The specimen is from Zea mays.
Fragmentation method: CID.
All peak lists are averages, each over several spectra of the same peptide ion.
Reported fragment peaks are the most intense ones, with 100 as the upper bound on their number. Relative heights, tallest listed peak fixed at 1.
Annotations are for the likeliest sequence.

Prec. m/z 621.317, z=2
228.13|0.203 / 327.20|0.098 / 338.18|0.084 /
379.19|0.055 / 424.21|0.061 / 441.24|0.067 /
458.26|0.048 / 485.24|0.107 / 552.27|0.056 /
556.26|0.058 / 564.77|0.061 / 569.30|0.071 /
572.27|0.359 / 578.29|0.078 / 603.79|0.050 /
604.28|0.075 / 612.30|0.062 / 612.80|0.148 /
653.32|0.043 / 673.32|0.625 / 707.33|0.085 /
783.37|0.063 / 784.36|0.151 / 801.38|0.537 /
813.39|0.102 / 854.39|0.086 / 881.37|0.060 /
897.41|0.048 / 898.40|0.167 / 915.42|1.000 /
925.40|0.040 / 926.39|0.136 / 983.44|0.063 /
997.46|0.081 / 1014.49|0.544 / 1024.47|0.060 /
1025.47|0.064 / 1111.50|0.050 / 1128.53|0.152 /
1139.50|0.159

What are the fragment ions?
b2+ 228.13, b3+ 327.20, y2+ 338.18, b4-NH3+ 424.21, b4+ 441.24, y3+ 485.24, b5-NH3+ 552.27, y9-NH3++ 556.26, y9++ 564.77, b5+ 569.30, y4+ 572.27, prec-H2O++ 612.30, prec-NH3++ 612.80, b6-NH3+ 653.32, y5+ 673.32, y6-H2O+ 783.37, y6-NH3+ 784.36, y6+ 801.38, y7-H2O+ 897.41, y7-NH3+ 898.40, y7+ 915.42, y8-NH3+ 997.46, y8+ 1014.49, y9-NH3+ 1111.50, y9+ 1128.53

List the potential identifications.
LNVNQTSFYR
Chance of being right: 0.99

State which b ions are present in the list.
b2, b3, b4 and b5.